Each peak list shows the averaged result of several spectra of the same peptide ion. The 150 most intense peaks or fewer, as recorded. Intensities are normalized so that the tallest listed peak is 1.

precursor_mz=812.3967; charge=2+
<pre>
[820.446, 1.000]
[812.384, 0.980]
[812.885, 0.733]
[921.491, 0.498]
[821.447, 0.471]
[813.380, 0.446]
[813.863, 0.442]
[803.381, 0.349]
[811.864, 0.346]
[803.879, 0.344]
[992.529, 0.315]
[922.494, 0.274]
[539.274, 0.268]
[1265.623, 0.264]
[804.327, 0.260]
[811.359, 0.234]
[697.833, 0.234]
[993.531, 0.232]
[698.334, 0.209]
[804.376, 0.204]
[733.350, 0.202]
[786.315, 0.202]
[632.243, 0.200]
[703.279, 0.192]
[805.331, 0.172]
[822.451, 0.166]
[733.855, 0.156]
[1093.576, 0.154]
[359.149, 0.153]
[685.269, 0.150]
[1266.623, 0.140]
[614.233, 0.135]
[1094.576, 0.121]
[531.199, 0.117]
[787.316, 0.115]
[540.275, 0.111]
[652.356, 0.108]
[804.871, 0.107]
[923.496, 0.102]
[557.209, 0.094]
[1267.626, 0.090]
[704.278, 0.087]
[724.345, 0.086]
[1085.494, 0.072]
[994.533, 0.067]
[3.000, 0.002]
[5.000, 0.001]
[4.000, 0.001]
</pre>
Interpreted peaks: y5 = 539.274, y6 +I = 652.356, y8 +PA = 820.446, y9 +T = 921.491, y10 +A = 992.529, y11 +T = 1093.576, y13 +N[Deamidated]G = 1265.623, y14²⁺ +E = 697.833, y15²⁺ +A = 733.350, b4 = 359.149, b6 +N[Deamidated]G = 531.199, b7 +T = 632.243, b8 +A = 703.279, b9 +T = 804.327, b12 +PAI = 1085.494, y15-H2O²⁺ = 724.345, b7-H2O = 614.233, b8-H2O = 685.269, b9-H2O = 786.315, prec-H2O²⁺ = 803.381, prec²⁺ = 812.384, y5 M+1 = 540.275, y14²⁺ M+1 = 698.334, b8 M+1 = 704.278, y15²⁺ M+1 = 733.855, b9-H2O M+1 = 787.316, prec-H2O²⁺ M+1 = 803.879, prec-H2O²⁺ M+2 = 804.376, prec-H2O²⁺ M+3 = 804.871, b9 M+1 = 805.331, prec²⁺ M+1 = 812.885, prec²⁺ M+2 = 813.380, y8 M+1 = 821.447, y8 M+2 = 822.451, y9 M+1 = 922.494, y9 M+2 = 923.496, y10 M+1 = 993.531, y10 M+2 = 994.533, y11 M+1 = 1094.576, y13 M+1 = 1266.623, y13 M+2 = 1267.626
Best match: ASAEN[Deamidated]GTATPAISYAAK (almost certain, 99%)
Mods: deamidation on N5 | Bond coverage: 9 of 16

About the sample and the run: organism=Zea mays. The fragments were produced by CID.